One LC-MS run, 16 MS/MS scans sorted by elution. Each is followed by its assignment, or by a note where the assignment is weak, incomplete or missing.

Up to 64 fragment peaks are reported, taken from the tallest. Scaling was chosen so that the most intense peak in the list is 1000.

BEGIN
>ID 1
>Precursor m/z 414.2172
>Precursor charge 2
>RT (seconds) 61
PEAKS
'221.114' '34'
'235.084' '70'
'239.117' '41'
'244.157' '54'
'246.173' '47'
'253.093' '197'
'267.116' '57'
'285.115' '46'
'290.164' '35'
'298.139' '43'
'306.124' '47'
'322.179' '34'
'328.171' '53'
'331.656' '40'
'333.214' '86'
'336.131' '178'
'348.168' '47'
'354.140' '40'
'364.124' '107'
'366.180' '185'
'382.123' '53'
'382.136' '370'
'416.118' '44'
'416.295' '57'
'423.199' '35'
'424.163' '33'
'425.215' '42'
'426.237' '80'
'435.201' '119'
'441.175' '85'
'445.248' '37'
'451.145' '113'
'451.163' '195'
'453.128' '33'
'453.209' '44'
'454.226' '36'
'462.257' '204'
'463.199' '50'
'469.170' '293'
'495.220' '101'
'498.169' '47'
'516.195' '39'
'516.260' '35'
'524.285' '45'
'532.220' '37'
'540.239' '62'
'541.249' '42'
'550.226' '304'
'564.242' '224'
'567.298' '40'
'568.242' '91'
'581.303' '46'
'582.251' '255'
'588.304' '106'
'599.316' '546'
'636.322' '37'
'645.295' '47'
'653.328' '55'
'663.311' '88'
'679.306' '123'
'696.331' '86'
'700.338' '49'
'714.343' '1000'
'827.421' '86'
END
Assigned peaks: y3 +SVK at 333.21; y4 +E at 462.26; y5 +H at 599.32; y6 +D at 714.34; b3 +IDH at 366.18; b4 +E at 495.22; b5 +S at 582.25; y5-H2O at 581.30; y6-H2O at 696.33; b3-H2O at 348.17; b5-H2O at 564.24; b6-H2O at 663.31; int DH at 253.09; int HES-H2O at 336.13; int HES at 354.14; int DHE-H2O at 364.12; int DHE at 382.14; int HESV at 453.21; int DHES at 469.17
Call: IDHESVK
Estimated probability: 90%
Residues the ladder does not order: V6-K7

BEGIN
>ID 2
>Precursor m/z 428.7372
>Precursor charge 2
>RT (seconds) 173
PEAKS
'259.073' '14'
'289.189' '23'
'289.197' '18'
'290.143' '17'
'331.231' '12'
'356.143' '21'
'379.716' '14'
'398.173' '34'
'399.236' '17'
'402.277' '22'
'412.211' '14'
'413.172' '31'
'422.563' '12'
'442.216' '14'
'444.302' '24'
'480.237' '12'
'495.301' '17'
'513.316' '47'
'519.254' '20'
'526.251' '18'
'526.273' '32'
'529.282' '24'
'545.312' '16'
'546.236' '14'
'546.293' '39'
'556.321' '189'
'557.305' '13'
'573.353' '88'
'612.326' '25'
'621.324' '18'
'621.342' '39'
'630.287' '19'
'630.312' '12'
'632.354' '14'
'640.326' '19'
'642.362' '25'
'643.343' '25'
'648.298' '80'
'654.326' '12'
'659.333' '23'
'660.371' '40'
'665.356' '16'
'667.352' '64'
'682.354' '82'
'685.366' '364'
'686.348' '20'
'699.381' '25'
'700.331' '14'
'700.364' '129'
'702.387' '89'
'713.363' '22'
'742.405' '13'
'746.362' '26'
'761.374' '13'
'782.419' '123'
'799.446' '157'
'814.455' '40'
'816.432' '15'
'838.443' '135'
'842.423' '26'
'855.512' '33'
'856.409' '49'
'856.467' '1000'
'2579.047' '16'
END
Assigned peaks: y3 +IRR at 444.30; y4 +E at 573.35; y5 +E at 702.39; y6 +P at 799.45; b4 at 413.17; b5 +I at 526.25; b6 +R at 682.35; y4-NH3 at 556.32; y5-NH3 at 685.37; y6-NH3 at 782.42; precursor at 856.47; int PEE at 356.14; int EIR at 399.24
Call: GPEEIRR
Estimated probability: 95%
Residues the ladder does not order: none

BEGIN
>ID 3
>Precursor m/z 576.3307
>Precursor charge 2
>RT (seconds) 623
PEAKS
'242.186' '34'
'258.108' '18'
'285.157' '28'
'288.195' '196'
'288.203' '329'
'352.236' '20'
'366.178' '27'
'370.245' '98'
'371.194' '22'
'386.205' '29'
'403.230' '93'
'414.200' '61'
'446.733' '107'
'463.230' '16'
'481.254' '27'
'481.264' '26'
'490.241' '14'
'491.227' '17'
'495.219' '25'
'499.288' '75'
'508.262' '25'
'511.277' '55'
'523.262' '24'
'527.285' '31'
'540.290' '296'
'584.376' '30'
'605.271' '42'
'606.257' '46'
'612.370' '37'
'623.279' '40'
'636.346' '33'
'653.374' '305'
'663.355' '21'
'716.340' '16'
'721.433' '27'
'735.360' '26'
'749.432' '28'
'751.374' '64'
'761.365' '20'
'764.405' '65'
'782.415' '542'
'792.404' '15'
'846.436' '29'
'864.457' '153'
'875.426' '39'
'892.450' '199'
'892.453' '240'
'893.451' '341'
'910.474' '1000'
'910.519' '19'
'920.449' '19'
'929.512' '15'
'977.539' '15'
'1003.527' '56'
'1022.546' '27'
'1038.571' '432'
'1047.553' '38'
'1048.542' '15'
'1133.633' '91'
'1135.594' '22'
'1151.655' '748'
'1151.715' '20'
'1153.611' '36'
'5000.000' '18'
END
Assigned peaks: y2 +LR at 288.20; y3 +D at 403.23; y4 +H at 540.29; y5 +I at 653.37; y6 +E at 782.42; y7 +Q at 910.47; y8 +K at 1038.57; b2 +LK at 242.19; b3 +Q at 370.25; b4 +E at 499.29; b5 +I at 612.37; b6 +H at 749.43; b7 +D at 864.46; b8 +L at 977.54; y3-NH3 at 386.21; y4-NH3 at 523.26; y5-NH3 at 636.35; y6-H2O at 764.41; y7-NH3 at 893.45; y7-H2O 2+ at 446.73; y8-NH3 2+ at 511.28; b3-H2O at 352.24; a5 at 584.38; a6 at 721.43; precursor at 1151.66; int QE at 258.11; int IHD at 366.18; int QEI at 371.19; int EIHD at 495.22
Call: LKQEIHDLR
Estimated probability: 99%
Residues the ladder does not order: none

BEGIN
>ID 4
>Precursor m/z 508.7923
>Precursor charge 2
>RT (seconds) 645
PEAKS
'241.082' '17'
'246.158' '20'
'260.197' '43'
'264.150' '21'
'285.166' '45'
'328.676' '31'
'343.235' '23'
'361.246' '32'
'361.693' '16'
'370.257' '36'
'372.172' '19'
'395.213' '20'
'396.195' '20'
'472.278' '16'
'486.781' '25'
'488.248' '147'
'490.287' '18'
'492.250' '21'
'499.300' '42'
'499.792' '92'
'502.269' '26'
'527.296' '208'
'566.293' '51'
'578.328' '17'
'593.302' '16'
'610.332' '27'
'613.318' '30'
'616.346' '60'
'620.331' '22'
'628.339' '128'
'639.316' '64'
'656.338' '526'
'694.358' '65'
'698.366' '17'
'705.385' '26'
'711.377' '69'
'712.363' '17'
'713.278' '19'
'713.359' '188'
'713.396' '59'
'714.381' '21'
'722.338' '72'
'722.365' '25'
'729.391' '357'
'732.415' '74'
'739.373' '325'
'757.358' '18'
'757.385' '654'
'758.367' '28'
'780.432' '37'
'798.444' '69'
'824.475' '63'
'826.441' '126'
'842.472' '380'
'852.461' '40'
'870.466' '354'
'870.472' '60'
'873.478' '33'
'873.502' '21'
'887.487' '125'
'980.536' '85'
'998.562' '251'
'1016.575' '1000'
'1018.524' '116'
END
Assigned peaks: y2 +LK at 260.20; y3 +T at 361.25; y4 +E at 490.29; y6 +LE at 732.42; b2 +QR at 285.17; b4 +LE at 527.30; b4 2+ at 264.15; b5 +E at 656.34; b5 2+ at 328.68; b6 +T at 757.39; b7 +L at 870.47; y3-H2O at 343.24; y4-H2O at 472.28; b5-NH3 at 639.32; b6-H2O at 739.37; b7-H2O at 852.46; a3 at 370.26; a4 at 499.30; a5 at 628.34; a6 at 729.39; a7 at 842.47; precursor-H2O 2+ at 499.79; precursor at 1016.58
Call: QRLEETLK
Estimated probability: 70%

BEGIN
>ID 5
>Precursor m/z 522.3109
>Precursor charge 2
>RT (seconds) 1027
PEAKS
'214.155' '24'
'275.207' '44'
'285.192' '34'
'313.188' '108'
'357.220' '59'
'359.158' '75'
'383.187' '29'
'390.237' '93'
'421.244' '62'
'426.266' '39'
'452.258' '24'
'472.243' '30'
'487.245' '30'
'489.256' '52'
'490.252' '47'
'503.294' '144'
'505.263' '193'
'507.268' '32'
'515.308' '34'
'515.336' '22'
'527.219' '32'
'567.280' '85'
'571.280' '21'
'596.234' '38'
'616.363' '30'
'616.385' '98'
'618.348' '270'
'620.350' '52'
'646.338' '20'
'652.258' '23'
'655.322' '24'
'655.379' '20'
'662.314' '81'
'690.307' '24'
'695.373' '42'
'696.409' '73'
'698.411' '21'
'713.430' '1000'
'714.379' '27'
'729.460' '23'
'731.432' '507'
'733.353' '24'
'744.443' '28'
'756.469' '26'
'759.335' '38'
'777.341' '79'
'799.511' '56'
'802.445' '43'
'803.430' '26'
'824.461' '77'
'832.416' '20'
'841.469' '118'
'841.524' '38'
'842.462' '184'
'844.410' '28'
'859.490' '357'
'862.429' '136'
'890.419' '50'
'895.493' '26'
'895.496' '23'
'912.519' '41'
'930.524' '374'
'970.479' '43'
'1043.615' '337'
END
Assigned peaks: y2 +KK at 275.21; y3 +D at 390.24; y4 +D at 505.26; y5 +I at 618.35; y6 +L at 731.43; y7 +Q at 859.49; y8 +A at 930.52; b3 +LAQ at 313.19; y7-NH3 at 842.46; y7-H2O 2+ at 421.24; y8-H2O at 912.52; a3 at 285.19; precursor at 1043.62; int DDK at 359.16; int IDDK at 472.24
Call: LAQLIDDKK
Estimated probability: 99%
Residues the ladder does not order: none

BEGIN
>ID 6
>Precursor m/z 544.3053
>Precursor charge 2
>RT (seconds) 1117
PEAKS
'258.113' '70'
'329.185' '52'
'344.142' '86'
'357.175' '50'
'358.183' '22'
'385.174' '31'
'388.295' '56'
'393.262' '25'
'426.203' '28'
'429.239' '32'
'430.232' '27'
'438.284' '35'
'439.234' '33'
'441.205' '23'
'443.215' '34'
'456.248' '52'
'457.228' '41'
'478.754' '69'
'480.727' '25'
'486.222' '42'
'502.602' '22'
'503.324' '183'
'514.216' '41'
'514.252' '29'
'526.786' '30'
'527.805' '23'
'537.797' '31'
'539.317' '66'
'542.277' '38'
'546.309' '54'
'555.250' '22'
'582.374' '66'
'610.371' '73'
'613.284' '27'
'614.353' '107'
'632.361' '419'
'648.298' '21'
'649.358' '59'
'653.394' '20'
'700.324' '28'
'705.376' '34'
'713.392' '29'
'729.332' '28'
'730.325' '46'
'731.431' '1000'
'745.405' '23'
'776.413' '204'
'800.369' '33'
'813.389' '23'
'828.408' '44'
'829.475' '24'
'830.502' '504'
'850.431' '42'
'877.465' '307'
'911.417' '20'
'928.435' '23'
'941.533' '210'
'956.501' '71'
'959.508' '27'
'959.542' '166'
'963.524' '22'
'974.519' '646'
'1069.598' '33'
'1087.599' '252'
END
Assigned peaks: y3 +LKK at 388.30; y4 +D at 503.32; y5 +E at 632.36; y6 +V at 731.43; y7 +V at 830.50; y8 +E at 959.54; b3 +GAE at 258.11; b4 +V at 357.18; b5 +V at 456.25; b7 +ED at 700.32; b8 +L at 813.39; y5-H2O at 614.35; y8-H2O at 941.53; a4 at 329.19; precursor at 1087.60; int VVED at 443.22
Call: GAEVVEDLKK
Estimated probability: 98%
Residues the ladder does not order: G1-A2

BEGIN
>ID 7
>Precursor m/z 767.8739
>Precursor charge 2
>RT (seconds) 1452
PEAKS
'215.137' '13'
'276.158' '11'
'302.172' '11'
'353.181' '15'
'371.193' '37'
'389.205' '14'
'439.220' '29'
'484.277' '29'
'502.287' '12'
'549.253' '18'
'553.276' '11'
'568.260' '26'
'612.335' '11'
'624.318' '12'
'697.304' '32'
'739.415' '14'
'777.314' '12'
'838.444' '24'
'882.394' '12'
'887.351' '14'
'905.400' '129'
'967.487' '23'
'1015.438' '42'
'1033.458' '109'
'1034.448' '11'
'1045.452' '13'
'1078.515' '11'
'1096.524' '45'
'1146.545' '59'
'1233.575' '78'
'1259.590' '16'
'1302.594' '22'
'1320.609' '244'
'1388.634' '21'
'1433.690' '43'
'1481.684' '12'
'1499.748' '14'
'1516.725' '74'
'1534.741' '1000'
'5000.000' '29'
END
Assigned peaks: y9 at 1146.55; y10 +S at 1233.58; y11 +S at 1320.61; y12 +I at 1433.69; b2 +TI at 215.14; b3 +S at 302.17; b4 +S at 389.21; b9 at 1045.45; b11 +TL at 1259.59; y11-H2O at 1302.59; b4-H2O at 371.19; precursor at 1534.74
Call: TISSYNSYETLTR
Estimated probability: 70%

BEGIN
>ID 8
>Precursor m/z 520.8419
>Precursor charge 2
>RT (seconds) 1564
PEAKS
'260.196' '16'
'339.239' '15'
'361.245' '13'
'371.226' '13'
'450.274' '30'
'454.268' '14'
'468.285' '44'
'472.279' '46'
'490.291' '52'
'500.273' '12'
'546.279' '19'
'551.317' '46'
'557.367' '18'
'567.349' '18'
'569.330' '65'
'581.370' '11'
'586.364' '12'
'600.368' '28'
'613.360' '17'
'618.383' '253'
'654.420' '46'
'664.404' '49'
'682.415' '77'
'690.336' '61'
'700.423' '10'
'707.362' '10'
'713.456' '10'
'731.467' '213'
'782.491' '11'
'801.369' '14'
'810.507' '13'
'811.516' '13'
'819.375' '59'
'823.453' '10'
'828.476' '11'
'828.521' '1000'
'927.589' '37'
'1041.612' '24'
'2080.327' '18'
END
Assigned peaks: y2 +IK at 260.20; y3 +T at 361.25; y4 +E at 490.29; y5 +K at 618.38; y6 +L at 731.47; y7 +P at 828.52; y8 +V at 927.59; y4-H2O at 472.28; y5-H2O at 600.37; y6-H2O at 713.46; y7-H2O at 810.51; int PLK at 339.24; int LKE at 371.23; int PLKE at 468.29; int PLKET at 569.33; int PLKETI at 682.42; y7-H2O isotope at 811.52
Call: LVPLKETIK
Estimated probability: 99%
Residues the ladder does not order: I8-K9

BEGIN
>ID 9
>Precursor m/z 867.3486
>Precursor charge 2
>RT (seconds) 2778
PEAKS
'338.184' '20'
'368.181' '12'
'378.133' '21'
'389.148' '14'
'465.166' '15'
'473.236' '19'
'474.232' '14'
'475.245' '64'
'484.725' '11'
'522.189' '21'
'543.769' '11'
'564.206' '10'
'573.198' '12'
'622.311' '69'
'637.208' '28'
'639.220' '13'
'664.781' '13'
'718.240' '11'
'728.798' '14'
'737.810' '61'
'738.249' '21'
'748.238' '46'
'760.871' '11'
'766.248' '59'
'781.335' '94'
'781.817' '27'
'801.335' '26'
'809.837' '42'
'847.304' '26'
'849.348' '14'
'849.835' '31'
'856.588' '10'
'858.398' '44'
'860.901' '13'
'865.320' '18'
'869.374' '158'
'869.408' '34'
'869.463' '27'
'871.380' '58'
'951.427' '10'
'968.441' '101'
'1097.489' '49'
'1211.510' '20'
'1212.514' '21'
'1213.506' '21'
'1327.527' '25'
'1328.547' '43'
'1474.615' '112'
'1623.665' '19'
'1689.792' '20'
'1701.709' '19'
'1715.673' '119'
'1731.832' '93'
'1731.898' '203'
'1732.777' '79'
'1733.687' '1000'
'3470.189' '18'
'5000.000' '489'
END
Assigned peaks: y9 at 1097.49; y10 +D at 1212.51; y11 +D at 1327.53; b5 at 522.19; b6 +D at 637.21; b7 +T at 738.25; b4-H2O at 389.15; precursor at 1733.69
Call: TSSMDDTGYNQEETR
Estimated probability: 75%

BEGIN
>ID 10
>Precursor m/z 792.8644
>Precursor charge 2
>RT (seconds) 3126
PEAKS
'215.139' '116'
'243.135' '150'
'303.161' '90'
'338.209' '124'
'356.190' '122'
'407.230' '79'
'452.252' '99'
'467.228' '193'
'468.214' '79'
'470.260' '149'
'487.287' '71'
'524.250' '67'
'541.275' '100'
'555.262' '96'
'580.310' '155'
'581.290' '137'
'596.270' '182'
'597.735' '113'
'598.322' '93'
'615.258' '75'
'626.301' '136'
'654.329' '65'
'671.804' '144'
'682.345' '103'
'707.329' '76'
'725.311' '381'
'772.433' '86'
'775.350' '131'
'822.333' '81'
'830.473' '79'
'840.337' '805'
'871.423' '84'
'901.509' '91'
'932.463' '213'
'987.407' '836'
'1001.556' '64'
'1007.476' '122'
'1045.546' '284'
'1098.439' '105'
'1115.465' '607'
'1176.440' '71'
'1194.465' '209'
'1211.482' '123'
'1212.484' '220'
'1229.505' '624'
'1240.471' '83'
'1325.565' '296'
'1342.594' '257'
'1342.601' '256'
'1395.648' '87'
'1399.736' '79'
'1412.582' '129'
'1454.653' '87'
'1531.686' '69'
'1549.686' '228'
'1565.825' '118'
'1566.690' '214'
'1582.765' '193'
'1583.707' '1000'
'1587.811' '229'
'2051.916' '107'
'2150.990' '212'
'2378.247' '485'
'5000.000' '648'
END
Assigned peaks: y7 at 840.34; y8 +F at 987.41; y9 +Q at 1115.47; b4 at 470.26; b5 +Q at 598.32; b8 +FMM at 1007.48; y7-H2O at 822.33; y9-NH3 at 1098.44; b4-H2O at 452.25; b5-H2O at 580.31; b5-NH3 at 581.29
Call: QVIEQFMMAMNDK
Estimated probability: 90%
Residues the ladder does not order: Q1-E4, A9-K13

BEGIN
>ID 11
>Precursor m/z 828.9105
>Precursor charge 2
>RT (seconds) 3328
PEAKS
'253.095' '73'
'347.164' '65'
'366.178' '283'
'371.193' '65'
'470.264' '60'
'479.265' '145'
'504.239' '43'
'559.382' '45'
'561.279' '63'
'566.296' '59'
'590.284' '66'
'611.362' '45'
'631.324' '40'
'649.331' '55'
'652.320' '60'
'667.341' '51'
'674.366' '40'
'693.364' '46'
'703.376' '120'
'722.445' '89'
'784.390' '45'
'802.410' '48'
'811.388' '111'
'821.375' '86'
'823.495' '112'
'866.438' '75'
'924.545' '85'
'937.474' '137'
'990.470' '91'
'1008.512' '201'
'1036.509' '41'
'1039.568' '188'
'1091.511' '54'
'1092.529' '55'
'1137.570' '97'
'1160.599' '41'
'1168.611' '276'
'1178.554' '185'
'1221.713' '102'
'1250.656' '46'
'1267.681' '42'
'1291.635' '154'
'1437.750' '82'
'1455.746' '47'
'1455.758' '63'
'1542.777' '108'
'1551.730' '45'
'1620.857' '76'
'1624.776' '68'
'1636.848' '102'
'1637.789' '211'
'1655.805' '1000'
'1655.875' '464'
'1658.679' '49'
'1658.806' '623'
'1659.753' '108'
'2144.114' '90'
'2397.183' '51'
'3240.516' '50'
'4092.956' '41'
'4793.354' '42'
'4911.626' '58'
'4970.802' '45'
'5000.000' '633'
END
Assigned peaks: y8 at 990.47; y9 +T at 1091.51; y10 +S at 1178.55; y11 +L at 1291.64; b2 +DH at 253.10; b3 +L at 366.18; b4 +L at 479.27; b5 +S at 566.30; b6 +T at 667.34; b6-H2O at 649.33
Call: DHLLSTYPSYFSAR
Estimated probability: 90%
Residues the ladder does not order: D1-H2, Y7-R14

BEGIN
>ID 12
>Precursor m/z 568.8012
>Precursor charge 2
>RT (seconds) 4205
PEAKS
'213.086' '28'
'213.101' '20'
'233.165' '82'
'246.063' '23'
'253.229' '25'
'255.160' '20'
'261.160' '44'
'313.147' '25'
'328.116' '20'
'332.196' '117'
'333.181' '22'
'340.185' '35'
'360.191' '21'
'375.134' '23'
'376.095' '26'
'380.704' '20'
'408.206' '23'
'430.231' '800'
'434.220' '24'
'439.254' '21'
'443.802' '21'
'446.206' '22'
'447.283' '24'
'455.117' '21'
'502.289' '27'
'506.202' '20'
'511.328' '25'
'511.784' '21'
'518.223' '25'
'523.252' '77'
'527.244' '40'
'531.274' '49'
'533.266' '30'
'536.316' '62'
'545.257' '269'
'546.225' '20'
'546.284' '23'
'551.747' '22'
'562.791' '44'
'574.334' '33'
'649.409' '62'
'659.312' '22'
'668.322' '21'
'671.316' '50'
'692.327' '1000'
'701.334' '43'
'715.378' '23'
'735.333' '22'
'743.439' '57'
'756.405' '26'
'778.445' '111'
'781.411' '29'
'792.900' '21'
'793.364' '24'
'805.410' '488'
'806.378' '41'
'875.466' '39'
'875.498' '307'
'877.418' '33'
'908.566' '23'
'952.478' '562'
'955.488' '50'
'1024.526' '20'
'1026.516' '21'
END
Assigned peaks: y3 +DAK at 333.18; y4 +P at 430.23; y5 +D at 545.26; y6 +F at 692.33; y7 +L at 805.41; y8 +F at 952.48; b3 +AIF at 332.20; y5-H2O at 527.24; b5-H2O at 574.33; int DP at 213.09; int IF-CO at 233.17; int IF at 261.16; int DPD at 328.12; int FLFD at 523.25
Call: AIFLFDPDAK
Estimated probability: 95%
Residues the ladder does not order: A1-I2, D8-K10

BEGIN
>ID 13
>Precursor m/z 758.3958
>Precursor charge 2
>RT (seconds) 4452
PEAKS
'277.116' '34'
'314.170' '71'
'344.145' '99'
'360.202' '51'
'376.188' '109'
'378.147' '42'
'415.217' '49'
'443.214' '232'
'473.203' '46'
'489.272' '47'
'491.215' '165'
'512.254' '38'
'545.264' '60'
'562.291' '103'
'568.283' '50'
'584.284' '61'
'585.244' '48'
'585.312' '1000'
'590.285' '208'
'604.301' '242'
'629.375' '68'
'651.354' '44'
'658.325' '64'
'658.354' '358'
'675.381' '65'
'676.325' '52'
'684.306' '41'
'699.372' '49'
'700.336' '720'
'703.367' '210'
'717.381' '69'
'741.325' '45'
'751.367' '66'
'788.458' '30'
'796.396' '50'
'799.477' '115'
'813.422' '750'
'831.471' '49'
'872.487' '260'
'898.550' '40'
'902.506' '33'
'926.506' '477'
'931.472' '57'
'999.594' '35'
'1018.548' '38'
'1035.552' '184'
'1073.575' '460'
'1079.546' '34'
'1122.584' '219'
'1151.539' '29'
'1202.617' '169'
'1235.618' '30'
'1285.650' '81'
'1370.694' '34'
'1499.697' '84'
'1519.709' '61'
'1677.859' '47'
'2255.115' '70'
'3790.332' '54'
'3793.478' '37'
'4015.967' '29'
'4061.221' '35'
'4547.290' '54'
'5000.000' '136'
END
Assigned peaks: y3 +GQR at 360.20; y5 +PQ at 585.31; y6 +D at 700.34; y7 +L at 813.42; y8 +L at 926.51; y9 +F at 1073.58; y10 +E at 1202.62; b3 +VDV at 314.17; b4 +E at 443.21; b5 +F at 590.29; b6 +L at 703.37; b8 +LD at 931.47; y5-NH3 at 568.28; y7-NH3 at 796.40; a4 at 415.22; a5 at 562.29; int DVE at 344.15; int VEF at 376.19; int VEFL at 489.27; int DVEF at 491.22
Call: VDVEFLLDPQGQR
Estimated probability: 99%
Residues the ladder does not order: V1-V3, P9-Q10, G11-R13

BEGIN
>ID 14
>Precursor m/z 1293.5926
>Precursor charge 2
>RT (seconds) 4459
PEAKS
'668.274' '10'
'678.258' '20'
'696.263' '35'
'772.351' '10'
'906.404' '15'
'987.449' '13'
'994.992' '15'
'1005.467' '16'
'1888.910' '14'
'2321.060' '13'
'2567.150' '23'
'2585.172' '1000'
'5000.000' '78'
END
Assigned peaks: b6 at 696.26; b8 +PL at 906.40; b9 +V at 1005.47; b6-H2O at 678.26; b9-H2O at 987.45; a6 at 668.27
Call: TYGC(cam)DVPLVLM(ox)NSFNTHDETEK
Estimated probability: 60%

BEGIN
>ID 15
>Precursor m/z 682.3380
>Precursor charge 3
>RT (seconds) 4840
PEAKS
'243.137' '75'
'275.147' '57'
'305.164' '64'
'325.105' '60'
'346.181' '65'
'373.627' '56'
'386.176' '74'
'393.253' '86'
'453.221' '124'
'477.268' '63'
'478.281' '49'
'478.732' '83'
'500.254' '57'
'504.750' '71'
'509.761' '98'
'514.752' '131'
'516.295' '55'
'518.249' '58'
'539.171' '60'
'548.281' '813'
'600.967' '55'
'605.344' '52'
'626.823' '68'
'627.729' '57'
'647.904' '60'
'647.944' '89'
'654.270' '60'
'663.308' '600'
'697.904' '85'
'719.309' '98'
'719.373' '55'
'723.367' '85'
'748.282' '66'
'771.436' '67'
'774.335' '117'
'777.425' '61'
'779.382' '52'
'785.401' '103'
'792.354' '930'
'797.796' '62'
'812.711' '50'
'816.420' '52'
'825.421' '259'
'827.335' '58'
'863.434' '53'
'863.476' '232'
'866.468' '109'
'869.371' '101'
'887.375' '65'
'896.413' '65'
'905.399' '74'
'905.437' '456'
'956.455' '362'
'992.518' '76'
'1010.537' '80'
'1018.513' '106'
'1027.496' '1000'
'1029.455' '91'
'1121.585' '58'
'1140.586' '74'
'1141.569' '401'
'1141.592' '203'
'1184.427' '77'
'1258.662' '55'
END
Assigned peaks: no assignments
Call: unassigned

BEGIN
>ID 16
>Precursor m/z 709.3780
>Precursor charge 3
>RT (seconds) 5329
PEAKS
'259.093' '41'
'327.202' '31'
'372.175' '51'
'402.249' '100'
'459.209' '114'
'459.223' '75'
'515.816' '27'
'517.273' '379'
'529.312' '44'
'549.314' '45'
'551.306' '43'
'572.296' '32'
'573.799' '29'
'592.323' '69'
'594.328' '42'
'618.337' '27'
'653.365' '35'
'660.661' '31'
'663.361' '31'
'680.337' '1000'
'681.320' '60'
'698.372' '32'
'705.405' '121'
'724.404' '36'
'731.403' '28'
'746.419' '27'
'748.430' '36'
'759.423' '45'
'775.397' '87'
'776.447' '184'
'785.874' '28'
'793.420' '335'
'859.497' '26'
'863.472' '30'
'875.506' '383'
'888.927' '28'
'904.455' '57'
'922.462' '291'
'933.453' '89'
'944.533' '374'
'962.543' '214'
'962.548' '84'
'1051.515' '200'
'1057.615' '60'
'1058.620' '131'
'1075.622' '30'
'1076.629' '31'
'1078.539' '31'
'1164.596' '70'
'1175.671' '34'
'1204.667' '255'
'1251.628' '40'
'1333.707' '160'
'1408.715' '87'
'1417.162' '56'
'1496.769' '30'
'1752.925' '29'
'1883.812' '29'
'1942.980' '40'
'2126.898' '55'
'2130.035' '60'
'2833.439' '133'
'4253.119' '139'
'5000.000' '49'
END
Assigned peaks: no assignments
Call: no reliable match

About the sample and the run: Species: Adineta vaga. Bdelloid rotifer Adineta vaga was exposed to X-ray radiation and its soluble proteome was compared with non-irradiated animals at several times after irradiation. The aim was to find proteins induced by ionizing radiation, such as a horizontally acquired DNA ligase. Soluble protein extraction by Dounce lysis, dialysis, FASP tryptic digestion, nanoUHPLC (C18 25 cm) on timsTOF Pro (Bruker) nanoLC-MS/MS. Experimental condition: material: whole animal soluble protein extract. Protease used: trypsin. The peptides were measured on timsTOF Pro.